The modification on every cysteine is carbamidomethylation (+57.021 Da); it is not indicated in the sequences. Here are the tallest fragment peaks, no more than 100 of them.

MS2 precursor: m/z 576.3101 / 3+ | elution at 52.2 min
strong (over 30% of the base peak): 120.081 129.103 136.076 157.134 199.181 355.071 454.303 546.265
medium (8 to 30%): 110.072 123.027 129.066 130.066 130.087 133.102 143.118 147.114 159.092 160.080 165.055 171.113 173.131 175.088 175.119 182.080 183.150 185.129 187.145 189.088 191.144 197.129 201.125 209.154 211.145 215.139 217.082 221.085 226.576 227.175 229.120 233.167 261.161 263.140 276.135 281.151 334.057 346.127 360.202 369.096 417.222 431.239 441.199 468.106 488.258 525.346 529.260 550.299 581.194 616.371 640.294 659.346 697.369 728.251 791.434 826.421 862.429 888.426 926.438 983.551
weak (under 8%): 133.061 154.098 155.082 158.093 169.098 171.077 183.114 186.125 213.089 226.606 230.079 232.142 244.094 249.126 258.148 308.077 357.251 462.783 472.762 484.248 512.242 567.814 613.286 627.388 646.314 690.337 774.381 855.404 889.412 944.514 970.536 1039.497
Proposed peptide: ALTSEEISEEIAPPLK
Probability correct: 0.90
Modifications: none
Calculated mass: 1725.9036 Da
Error: +2.8 ppm
Intensity explained: 15%
Bonds covered: 6 of 15
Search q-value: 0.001
Neutral mass: 1725.908 Da
Order not shown by the fragments: A1-L2, T3-I7, S8-I11, P14-L15
Labelled peaks:
mz,ion
454.303,y4
157.134,a2
129.103,y1-H2O
147.114,y1
525.346,y5
185.129,b2
130.087,y1-NH3
983.551,y9
613.286,b6-H2O
357.251,y3
484.248,b5-H2O

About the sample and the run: The sample analysed here came from Arabidopsis thaliana. Sample details: strain: Col-0; genotype: wild type; treatment: 15N metabolic labelling. Enzymatic digestion was performed using trypsin. For these measurements the instrument was Orbitrap Exploris 240 and fragmentation was done by HCD.